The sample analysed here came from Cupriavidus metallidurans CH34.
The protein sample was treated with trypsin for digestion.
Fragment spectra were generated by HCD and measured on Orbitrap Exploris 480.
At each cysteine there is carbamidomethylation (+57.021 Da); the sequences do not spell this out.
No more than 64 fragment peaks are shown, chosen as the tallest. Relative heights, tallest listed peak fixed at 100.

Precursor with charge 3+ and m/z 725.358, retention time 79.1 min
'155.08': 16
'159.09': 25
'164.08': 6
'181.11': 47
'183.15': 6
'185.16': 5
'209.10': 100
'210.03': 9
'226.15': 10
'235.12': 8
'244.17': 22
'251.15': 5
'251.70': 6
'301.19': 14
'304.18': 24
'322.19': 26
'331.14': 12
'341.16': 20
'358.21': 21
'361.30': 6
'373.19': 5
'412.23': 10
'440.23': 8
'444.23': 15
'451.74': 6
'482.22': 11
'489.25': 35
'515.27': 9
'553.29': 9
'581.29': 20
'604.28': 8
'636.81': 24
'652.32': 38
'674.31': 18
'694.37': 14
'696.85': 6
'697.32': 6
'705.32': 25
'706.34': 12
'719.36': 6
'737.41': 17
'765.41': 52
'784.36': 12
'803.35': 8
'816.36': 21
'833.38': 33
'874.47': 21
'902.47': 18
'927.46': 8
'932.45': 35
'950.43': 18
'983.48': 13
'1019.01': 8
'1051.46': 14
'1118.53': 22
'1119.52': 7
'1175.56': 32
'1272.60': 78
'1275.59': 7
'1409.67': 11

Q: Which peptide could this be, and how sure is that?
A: HAICVALHPGWVQTDMGGPK
Estimated confidence: 99%

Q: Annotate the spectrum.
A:
* 244.17 = y2
* 301.19 = y3
* 358.21 = y4
* 489.25 = y5
* 604.28 = y6
* 705.32 = y7
* 833.38 = y8
* 932.45 = y9
* 1118.53 = y10
* 1175.56 = y11
* 1272.60 = y12
* 636.81 = y12++
* 1409.67 = y13
* 983.48 = y18++
* 1019.01 = y19++
* 209.10 = b2
* 322.19 = b3
* 482.22 = b4
* 581.29 = b5
* 652.32 = b6
* 765.41 = b7
* 902.47 = b8
* 451.74 = b8++
* 226.15 = y2-H2O
* 816.36 = y8-NH3
* 304.18 = b3-H2O
* 181.11 = a2
* 553.29 = a5
* 737.41 = a7
* 874.47 = a8
* 719.36 = p-H2O+++
* 155.08 = int(PG)
* 235.12 = int(HP)
* 251.15 = int(LH)
* 331.14 = int(CVA)
* 341.16 = int(PGW)
* 373.19 = int(ICV)
* 440.23 = int(PGWV)
* 444.23 = int(AICV)
* 159.09 = imm. W

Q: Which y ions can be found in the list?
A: y2, y3, y4, y5, y6, y7, y8, y9, y10, y11, y12, y13, y18 and y19.

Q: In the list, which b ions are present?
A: b2, b3, b4, b5, b6, b7 and b8.